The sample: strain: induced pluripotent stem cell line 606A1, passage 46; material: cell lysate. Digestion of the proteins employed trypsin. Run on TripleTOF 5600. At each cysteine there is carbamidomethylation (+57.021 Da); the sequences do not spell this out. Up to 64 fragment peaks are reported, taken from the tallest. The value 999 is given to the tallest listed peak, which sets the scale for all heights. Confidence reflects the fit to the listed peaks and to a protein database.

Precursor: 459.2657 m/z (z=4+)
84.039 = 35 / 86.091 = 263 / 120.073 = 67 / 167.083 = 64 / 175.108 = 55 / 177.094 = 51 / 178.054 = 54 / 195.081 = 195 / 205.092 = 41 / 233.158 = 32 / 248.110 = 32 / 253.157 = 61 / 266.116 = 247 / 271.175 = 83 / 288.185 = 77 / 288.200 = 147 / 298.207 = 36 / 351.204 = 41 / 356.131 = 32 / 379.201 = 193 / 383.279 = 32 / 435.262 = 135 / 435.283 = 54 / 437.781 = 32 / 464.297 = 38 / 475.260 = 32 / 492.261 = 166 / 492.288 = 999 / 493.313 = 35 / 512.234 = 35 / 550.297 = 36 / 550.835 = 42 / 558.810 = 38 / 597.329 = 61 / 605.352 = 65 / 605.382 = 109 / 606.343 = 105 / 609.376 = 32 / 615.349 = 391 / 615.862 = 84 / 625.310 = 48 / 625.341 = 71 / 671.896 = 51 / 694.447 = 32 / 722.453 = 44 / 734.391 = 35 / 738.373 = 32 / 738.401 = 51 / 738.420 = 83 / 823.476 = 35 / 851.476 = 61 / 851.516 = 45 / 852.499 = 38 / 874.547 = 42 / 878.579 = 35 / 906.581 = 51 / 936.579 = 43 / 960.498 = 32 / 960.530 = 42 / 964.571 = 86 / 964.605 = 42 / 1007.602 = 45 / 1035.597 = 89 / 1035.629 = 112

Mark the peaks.
y_2 288.200 | y_3 435.262 | y_8 960.530 | y_9++ 558.810 | b_4 379.201 | b_5 492.288 | b_6 605.382 | b_8 874.547 | b_8++ 437.781 | b_10++ 550.835 | b_11++ 615.349 | b_12++ 671.896 | y_2-NH3 271.175 | y_4-NH3 475.260 | y_9-NH3++ 550.297 | b_3-H2O 248.110 | b_11-H2O++ 606.343 | a_5 464.297

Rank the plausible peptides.
GHALLILRPEELGFLR
Assignment confidence: 99%
Not ruled out: n/a

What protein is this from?
ATP-dependent RNA helicase DDX18 (DDX18, Q9NVP1), residues 524 to 539.

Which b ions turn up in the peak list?
b4, b5, b6, b8, b10, b11 and b12.

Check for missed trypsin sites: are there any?
No site was missed.

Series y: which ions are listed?
y2, y3, y8 and y9.